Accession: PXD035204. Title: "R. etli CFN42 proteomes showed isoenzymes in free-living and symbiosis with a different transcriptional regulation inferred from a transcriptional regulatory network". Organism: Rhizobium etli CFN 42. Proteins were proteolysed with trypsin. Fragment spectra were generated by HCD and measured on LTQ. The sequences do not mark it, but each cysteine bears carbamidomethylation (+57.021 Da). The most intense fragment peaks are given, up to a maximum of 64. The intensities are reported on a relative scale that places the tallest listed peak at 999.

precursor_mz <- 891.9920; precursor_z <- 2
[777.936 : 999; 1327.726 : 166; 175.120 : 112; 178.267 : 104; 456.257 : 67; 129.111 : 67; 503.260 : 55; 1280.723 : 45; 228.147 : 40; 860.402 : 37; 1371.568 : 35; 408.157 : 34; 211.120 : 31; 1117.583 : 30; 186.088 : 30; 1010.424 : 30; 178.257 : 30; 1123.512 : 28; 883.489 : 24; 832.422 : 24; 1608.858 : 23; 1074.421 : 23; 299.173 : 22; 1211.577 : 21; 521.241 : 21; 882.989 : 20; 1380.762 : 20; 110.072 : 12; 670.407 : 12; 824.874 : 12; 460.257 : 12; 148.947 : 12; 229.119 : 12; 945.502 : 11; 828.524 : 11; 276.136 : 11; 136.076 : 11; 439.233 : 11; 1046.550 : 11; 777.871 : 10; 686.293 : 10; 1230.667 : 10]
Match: LDARPIATLSIEAQER (99%)
Mods: none
Molecular formula: C76H131N23O26
Monoisotopic mass: 1781.9636 Da
Share of listed intensity explained: 72%
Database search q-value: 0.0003
Protein's organism: Rhizobium etli
Residues the ladder does not order: L1-D2, A3-R4, S10-E12, A13-E15
Fragment annotation:
- y14^2+, 777.936
- y12, 1327.726
- y1, 175.120
- b4, 456.257
- y4, 503.260
- b12, 1280.723
- int(AR), 228.147
- y10, 1117.583
- prec-18^2+ 13C, 883.489
- y7, 832.422
- b15, 1608.858
- prec-18^2+, 882.989
- b2, 229.119
- y8, 945.502
- b4-17, 439.233
- y9, 1046.550
- y11, 1230.667